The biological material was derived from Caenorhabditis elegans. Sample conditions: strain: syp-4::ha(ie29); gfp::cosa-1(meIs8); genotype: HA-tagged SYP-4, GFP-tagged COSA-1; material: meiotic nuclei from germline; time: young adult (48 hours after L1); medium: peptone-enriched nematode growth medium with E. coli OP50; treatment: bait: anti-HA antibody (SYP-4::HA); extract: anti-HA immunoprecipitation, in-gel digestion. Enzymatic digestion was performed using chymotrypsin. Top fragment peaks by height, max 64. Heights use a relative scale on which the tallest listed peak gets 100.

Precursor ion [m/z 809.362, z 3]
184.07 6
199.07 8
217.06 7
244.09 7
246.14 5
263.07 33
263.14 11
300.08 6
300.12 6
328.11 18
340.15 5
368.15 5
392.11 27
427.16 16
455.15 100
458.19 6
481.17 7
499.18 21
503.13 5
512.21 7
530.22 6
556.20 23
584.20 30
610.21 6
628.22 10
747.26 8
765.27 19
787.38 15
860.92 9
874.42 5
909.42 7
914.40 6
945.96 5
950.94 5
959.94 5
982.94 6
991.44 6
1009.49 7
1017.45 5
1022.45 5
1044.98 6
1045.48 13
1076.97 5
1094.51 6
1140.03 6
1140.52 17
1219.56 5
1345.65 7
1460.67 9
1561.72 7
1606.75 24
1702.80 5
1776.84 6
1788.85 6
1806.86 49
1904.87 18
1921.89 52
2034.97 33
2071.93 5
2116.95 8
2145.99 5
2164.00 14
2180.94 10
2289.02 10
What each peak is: y19 1921.89, y18 1806.86, y20 2034.97, b2 263.07, b3 392.11, y16 1606.75, y19-NH3 1904.87, b3-CH4SO 328.11, y21 2164.00, b21 2180.94, b21-CH4SO 2116.95, b2-CH4SO 199.07, y20-NH3(2+) 1009.49, y10 991.44, b19(2+) 982.94, y22(2+) 1140.03, y18-H2O 1788.85, y12 1219.56, y2 246.14, y21-H2O 2145.99, b20-H2O(2+) 1017.45, y17-NH3 1702.80
First choice: M[+15.9949]DEIDSIGSSRVEGSRGGDSEVQ (99%)
Mods: oxidation on M1 | Molecular formula: C94H156N30O43S | Monoisotopic mass: 2425.0663 Da | Cleavages seen: 10 of 22 | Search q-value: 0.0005 | Source protein: AAA+ ATPase domain-containing protein (CELE_F56F11.4, Q8MXF1) | Residues: 274-296 | Cleavage: one end was not made by the enzyme | Residues the ladder does not order: S6-I7, G8-R11, V12-E13, G14-D19, S20-E21, V22-Q23